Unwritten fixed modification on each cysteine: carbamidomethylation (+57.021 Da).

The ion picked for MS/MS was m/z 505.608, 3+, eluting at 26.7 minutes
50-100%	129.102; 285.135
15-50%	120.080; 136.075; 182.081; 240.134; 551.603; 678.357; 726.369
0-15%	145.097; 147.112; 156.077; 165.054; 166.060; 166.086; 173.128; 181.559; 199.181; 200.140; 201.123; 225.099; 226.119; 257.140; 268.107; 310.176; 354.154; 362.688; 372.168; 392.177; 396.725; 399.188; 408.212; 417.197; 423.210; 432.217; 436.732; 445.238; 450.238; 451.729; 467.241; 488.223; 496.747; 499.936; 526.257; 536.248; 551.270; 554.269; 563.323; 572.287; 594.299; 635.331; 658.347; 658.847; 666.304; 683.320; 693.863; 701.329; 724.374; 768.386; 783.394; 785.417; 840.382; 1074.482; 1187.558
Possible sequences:
1) KAKLGDSHDLQRF [99%]
Calculated monoisotopic mass: 1513.8001 Da
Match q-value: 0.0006
Order not shown by the fragments: G5-D6, Q11-R12
Annotation:
ion	m/z
Imm-F	120.080
y1	166.086
b2	200.140
y6(2+)	408.212
y3	450.238
y7(2+)	451.729
prec-NH3(3+)	499.936
y4	563.323
y10(2+)	594.299
y11(2+)	658.347
y11(2+) isotope	658.847
y5	678.357
y12(2+)	693.863
y9	1074.482
y10	1187.558

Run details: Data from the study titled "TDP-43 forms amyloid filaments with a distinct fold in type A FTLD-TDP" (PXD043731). The sample was sourced from Homo sapiens. The study determines cryo-EM structures of assembled TDP-43 filaments from prefrontal cortex of individuals with type A FTLD-TDP. Mass spectrometry of the sarkosyl-insoluble, pronase-treated filament fraction was used to identify post-translational modifications of assembled TDP-43. The two runs are STAGE-tip fractions of chymotryptic digests; there is no control group. Proteolysis: chymotrypsin. Peptides were fragmented with HCD and the spectra were recorded on Orbitrap Eclipse.